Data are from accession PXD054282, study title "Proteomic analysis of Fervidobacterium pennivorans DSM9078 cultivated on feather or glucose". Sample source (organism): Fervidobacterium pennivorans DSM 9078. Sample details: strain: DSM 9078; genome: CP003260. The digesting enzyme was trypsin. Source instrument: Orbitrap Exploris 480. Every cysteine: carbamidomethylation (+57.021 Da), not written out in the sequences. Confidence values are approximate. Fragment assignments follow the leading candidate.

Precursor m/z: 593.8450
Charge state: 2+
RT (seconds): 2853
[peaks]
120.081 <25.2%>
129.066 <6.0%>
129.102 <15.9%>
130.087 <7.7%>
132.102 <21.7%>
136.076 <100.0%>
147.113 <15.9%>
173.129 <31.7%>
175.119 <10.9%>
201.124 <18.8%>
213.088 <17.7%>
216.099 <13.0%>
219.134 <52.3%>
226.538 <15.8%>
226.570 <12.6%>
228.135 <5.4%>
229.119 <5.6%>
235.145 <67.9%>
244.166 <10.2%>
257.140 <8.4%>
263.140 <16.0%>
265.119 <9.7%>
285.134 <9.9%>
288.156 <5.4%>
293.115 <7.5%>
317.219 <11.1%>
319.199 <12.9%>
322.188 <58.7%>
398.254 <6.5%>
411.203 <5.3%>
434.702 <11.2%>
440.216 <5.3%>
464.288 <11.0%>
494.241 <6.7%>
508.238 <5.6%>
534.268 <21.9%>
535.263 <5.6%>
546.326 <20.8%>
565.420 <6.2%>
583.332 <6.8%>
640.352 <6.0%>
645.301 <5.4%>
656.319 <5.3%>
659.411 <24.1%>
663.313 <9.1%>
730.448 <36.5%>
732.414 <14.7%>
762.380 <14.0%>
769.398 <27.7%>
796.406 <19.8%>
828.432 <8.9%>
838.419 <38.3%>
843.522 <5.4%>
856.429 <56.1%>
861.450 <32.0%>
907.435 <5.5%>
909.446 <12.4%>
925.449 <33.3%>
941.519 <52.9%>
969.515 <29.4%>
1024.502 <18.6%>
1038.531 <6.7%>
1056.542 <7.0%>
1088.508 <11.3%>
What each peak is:
b2	129.066
y1-H2O	129.102
y1-NH3	130.087
y1	147.113
y2-NH3	201.124
y3	319.199
b5-NH3	440.216
y6	546.326
y7	659.411
y8	730.448
Proposed peptide: GATNLAIGAVTAK, probability 90%
Molecular formula: C51H91N15O17 | Share of listed intensity explained: 14% | Bond coverage: 6 of 12 | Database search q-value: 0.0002 | Stretches of unproven order: G1-A2, T3-L5, G8-V10, T11-A12
Likely interfering peptide: RLQANGESISI [z=2] - y1 132.102, y2 219.134, b3 398.254, b5 583.332, b6 640.352, b7 769.398, b8 856.429, b9 969.515, b10 1056.542